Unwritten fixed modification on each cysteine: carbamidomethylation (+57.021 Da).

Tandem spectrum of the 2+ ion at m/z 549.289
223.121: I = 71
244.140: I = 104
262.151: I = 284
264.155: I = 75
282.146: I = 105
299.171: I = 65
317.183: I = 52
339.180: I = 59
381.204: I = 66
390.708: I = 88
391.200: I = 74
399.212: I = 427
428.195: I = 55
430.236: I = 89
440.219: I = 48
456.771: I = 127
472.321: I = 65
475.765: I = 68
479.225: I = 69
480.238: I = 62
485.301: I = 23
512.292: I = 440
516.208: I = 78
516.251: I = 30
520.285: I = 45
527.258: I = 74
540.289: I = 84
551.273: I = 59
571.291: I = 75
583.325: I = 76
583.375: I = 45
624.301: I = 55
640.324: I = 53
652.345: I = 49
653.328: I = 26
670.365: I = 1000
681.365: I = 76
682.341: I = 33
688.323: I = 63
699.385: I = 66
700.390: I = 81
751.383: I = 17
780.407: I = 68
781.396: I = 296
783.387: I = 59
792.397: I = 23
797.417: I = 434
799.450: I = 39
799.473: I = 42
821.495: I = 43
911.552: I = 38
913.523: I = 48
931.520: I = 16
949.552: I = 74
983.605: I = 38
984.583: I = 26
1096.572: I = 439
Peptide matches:
#1 EGLQSALHSR, probability 99%
Modifications: none; Elemental formula: C45H76N16O16; Monoisotopic mass: 1096.5625 Da; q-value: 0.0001; From protein: DUF1214 domain-containing protein (BruAb1_0603, Q57EF3); Protein positions: 121-130; Taxon: Brucella abortus; Precursor neutral mass: 1096.563 Da; Order taken from the database: E1-Q4, S9-R10
Fragment annotation: 244.140 (y2-H2O+); 262.151 (y2+); 282.146 (b3-H2O+); 299.171 (internal GLQ); 381.204 (y3-H2O+); 390.708 (y7-H2O++); 391.200 (y7-NH3++); 399.212 (y3+); 475.765 (y9-H2O++); 512.292 (y4+); 540.289 (precursor-H2O++); 583.325 (y5+); 652.345 (y6-H2O+); 653.328 (y6-NH3+); 670.365 (y6+); 681.365 (b7-H2O+); 682.341 (b7-NH3+); 780.407 (y7-H2O+); 781.396 (y7-NH3+)

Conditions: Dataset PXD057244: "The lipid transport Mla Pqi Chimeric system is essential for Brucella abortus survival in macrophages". In terms of species, the sample is from Brucella abortus. Sample conditions: material: cell lysate; extract: Strep-tag affinity pull-down of MpcA (MagStrep XT beads). Proteins were subjected to digestion with trypsin. Spectrometer: timsTOF Pro.